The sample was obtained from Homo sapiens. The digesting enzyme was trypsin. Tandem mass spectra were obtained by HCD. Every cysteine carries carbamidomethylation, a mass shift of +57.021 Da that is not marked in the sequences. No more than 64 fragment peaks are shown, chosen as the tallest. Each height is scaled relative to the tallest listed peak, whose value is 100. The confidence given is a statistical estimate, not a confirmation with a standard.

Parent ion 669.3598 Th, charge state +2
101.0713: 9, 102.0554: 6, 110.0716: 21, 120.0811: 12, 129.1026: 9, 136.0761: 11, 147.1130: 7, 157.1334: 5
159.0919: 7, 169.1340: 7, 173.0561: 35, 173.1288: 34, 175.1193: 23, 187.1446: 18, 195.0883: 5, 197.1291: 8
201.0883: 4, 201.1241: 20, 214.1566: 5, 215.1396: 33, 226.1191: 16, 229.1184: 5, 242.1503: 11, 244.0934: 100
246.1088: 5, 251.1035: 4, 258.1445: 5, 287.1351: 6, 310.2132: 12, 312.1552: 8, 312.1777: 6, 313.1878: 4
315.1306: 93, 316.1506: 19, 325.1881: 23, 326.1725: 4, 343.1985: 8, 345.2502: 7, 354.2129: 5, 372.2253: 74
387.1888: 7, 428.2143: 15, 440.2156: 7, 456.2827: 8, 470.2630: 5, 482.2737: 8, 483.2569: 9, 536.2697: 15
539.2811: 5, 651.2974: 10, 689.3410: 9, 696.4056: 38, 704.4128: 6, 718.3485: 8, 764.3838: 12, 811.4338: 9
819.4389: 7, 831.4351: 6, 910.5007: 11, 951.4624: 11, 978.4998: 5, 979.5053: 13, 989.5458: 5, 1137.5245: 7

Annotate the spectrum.
y1+: 147.1130
y3+: 372.2253
y6+: 696.4056
y7+: 811.4338
y8+: 910.5007
b1+: 173.0561
b2+: 244.0934
b3+: 315.1306
b4+: 428.2143
y1-H2O+: 129.1026
y2-NH3+: 258.1445
y3-H2O+: 354.2129
y4-H2O+: 482.2737
y4-NH3+: 483.2569
a3+: 287.1351
int PV-CO: 169.1340
int PV: 197.1291
int QP: 226.1191
int VDP: 312.1552
int PVQ: 325.1881
int DPVQ: 440.2156
immonium Q: 101.0713
immonium E: 102.0554

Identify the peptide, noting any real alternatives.
1. (+43.01)-EAAIVDPVQPQK, firm, 99%
Likely interfering peptide: SLDAWLDSHHR [z=2] - y1+ 175.1193, b2+ 201.1241, y2+ 312.1777, b3+ 316.1506, b4+ 387.1888, y4+ 536.2697, y5+ 651.2974, y6+ 764.3838